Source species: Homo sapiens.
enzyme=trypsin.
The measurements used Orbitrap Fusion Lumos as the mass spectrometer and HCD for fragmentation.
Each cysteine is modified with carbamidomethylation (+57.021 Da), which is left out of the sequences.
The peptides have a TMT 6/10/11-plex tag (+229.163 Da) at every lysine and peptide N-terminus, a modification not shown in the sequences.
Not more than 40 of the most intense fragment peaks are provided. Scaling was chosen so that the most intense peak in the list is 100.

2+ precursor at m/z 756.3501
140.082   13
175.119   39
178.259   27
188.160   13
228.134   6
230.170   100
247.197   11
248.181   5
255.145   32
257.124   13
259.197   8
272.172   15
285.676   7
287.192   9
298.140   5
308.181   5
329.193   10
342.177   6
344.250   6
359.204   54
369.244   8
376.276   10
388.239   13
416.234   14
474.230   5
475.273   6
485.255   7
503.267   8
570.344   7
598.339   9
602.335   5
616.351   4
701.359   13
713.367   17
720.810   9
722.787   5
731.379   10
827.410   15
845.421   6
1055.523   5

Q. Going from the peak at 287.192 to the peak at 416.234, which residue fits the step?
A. The spacing comes out at 129.042. That corresponds to glutamate (E), residue mass 129.043.

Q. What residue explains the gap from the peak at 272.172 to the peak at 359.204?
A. With a residue mass of 87.032, serine (S) matches the gap of 87.032.

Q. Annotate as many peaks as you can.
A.
175.119: y1 +R
272.172: y2 +P
359.204: y3 +S
474.230: y4 +D
701.359: y6 +NL
287.192: b1 +G
416.234: b2 +E
255.145: y2-NH3
342.177: y3-NH3
485.255: b3-H3PO4
598.339: b4-H3PO4
713.367: b5-H3PO4
827.410: b6-H3PO4
1055.523: b8-H3PO4
259.197: a1
388.239: a2
228.134: internal-NL
230.170: whole tag

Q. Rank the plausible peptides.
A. GES[Phospho]LDNLDSPR [0.99]

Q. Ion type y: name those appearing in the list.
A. y1, y2, y3, y4 and y6.

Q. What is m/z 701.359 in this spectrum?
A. m/z 701.359 corresponds to y6, i.e. the last 6 residues (NLDSPR), charge 1+.

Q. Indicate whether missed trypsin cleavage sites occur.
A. No.

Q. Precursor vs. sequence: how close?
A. Error -0.7 ppm vs. calculated m/z 756.3507.